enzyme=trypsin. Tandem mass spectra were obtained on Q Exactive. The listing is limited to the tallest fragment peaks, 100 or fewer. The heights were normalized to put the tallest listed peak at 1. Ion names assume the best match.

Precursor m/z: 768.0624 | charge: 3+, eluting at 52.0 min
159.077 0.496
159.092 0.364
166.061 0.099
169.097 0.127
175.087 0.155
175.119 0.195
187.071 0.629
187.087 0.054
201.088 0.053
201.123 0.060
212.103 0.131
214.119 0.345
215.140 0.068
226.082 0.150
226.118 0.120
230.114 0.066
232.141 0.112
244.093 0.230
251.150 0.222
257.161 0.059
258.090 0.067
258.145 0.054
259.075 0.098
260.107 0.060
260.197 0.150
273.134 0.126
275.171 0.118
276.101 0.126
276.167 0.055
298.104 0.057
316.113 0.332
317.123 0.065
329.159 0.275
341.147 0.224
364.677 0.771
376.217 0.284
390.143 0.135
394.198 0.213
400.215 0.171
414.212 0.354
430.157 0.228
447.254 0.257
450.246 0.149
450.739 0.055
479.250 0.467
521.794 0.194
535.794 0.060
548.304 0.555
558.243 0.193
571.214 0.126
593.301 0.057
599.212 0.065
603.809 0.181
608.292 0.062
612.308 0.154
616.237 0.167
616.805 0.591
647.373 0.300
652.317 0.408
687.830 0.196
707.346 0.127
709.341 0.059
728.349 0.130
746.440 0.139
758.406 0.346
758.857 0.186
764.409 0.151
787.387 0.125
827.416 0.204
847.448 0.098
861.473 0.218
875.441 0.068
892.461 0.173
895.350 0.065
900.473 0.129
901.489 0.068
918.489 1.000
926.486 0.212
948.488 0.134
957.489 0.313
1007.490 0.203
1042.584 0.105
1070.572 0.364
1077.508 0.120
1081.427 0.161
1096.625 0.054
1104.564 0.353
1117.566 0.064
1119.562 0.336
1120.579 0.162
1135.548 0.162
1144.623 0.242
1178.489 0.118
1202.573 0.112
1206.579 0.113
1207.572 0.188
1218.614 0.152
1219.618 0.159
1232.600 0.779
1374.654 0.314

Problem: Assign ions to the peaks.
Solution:
- 175.119: y1+
- 450.246: y3+
- 764.409: y6+
- 892.461: y7+
- 1007.490: y8+
- 1135.548: y10+
- 1232.600: y11+
- 616.805: y11++
- 758.406: y14++
- 251.150: b2+
- 593.301: b5+
- 787.387: b7+
- 394.198: b7++
- 900.473: b8+
- 450.739: b8++
- 957.489: b9+
- 479.250: b9++
- 1070.572: b10+
- 535.794: b10++
- 875.441: y7-NH3+
- 608.292: y11-NH3++
- 1042.584: a10+
- 226.118: int. PGA
- 244.093: int. GAD
- 341.147: int. PGAD

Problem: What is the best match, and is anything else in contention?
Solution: IHVQDHGIGIPGADQSQVFQR
Estimated probability: 99%